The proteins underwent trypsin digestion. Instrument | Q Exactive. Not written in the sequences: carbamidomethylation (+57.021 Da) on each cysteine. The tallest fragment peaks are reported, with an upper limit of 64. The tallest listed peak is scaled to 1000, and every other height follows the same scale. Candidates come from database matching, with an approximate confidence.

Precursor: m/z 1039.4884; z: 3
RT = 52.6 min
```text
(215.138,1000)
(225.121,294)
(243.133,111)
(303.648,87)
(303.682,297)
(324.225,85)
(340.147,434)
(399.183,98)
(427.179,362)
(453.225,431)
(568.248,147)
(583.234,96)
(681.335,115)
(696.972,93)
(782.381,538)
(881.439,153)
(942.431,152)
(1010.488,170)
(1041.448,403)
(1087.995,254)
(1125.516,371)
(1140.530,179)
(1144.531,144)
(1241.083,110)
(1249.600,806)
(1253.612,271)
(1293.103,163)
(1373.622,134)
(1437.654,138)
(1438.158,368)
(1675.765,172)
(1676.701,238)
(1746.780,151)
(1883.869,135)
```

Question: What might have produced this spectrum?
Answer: EIDSSSPLLYQHASGGTTFDEVTIDFMR, probability 99%

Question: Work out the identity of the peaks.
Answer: 215.138 -> a2 | 225.121 -> b2-H2O | 243.133 -> b2 | 324.225 -> internal PLL | 340.147 -> b3-H2O | 427.179 -> b4-H2O | 453.225 -> y3 | 568.248 -> y4 | 681.335 -> y5 | 782.381 -> y6 | 881.439 -> y7 | 942.431 -> y17^2 | 1010.488 -> y8 | 1087.995 -> y19^2 | 1125.516 -> y9 | 1144.531 -> y20^2 | 1241.083 -> y22-NH3^2 | 1249.600 -> y22^2 | 1293.103 -> y23^2 | 1373.622 -> y11 | 1437.654 -> y26^2 | 1438.158 -> y26^2 isotope | 1675.765 -> y15 | 1746.780 -> y16 | 1883.869 -> y17

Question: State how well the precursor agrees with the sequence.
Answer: By calculation the m/z is 1039.4888, which means an error of -0.3 ppm.

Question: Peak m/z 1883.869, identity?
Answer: At m/z 1883.869: y17, corresponding to the last 17 residues (HASGGTTFDEVTIDFMR), charge 1+.

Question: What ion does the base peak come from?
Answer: The ion observed at m/z 215.138 is a2. It represents the first 2 residues (EI), charge 1+, minus CO.